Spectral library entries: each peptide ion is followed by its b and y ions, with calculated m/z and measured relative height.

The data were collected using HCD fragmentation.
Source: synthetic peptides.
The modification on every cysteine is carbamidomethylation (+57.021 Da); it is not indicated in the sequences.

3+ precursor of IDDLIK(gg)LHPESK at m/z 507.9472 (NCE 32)
147.113 13 y1
229.118 38 b2
234.145 34 y2
344.145 60 b3
363.187 7 y3
457.229 10 b4
460.240 100 y4
476.764 15 y7(2+)
533.306 38 y8(2+)
589.848 23 y9(2+)
597.299 39 y5
647.362 27 y10(2+)
688.364 3 b11(2+)
704.875 52 y11(2+)
710.383 39 y6
812.451 4 b6
952.521 72 y7
1065.605 22 y8

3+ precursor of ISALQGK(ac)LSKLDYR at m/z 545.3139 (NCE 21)
201.123 17 b2
272.160 6 b3
338.182 12 y2
347.698 1 y5(2+)
385.245 3 b4
513.303 3 b5
534.824 1 b10(2+)
561.319 20 y9(2+)
566.293 4 y4
625.349 31 y10(2+)
648.880 7 b12(2+)
681.891 32 y11(2+)
717.409 100 y12(2+)
760.925 93 y13(2+)

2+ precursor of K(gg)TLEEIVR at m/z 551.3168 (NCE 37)
175.119 24 y1
274.187 9 y2
344.193 6 b2
387.271 13 y3
457.277 2 b3
516.314 28 y4
645.357 38 y5
758.441 100 y6
859.488 87 y7

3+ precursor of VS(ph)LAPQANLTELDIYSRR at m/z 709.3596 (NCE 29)
267.074 2 b2
347.703 2 y5(2+)
380.158 3 b3
451.195 3 b4
690.367 2 y11(2+)
694.399 3 y5
725.886 6 y12(2+)
789.915 4 y13(2+)
838.442 100 y14(2+)
873.960 19 y15(2+)
930.502 4 y16(2+)

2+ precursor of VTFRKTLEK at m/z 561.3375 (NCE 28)
147.113 55 y1
201.123 17 b2
276.155 24 y2
389.239 7 y3
423.763 6 b7(2+)
461.279 11 y7(2+)
488.285 38 b8(2+)
490.287 7 y4
504.293 9 b4
511.803 35 y8(2+)
618.382 5 y5
632.388 8 b5
733.436 11 b6
774.483 4 y6
846.520 41 b7
921.552 19 y7
975.562 100 b8
1022.599 11 y8

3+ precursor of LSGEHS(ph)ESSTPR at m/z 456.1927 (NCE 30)
175.119 9 y1
201.123 10 b2
272.172 26 y2
373.219 4 y3
460.251 9 y4
490.695 29 y8(2+)
547.283 14 y5
583.727 27 y10(2+)
627.243 100 y11(2+)
676.326 8 y6
843.324 11 y7